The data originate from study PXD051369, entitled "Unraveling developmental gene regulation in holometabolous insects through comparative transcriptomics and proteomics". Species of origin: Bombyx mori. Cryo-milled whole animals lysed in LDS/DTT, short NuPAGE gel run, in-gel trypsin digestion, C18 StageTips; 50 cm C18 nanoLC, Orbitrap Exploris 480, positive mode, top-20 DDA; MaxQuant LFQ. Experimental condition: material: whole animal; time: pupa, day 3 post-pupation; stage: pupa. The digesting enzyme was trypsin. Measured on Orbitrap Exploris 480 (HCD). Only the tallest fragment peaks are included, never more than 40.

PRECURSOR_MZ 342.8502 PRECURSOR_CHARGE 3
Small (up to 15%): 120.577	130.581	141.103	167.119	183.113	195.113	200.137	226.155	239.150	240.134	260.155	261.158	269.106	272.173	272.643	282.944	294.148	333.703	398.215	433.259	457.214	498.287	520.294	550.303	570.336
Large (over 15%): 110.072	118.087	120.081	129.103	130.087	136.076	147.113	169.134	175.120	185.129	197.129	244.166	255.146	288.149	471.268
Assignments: 147.113 y1, 261.158 y2, 398.215 y3, 288.149 b2, 498.287 b4, 129.103 y1-H2O, 130.087 y1-NH3, 260.155 a2, 110.072 immonium H
Sequence: RMPLMHNK
How sure: very strong, 99%
Alternatives: none close
PTMs: none
Formula: C43H75N15O10S2
Calculated monoisotopic mass: 1025.5263 Da
Precursor mass error: +2.4 ppm
Intensity explained: 27%
Bond coverage: 5 of 7
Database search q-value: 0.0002
Protein match: Trifunctional purine biosynthetic protein adenosine-3 (A0A8R1WJ54)
Location: 1155-1162
Species: Bombyx mori
Observed mass: 1025.529 Da
Order not fixed by the main ion series: R1-M2, P3-L4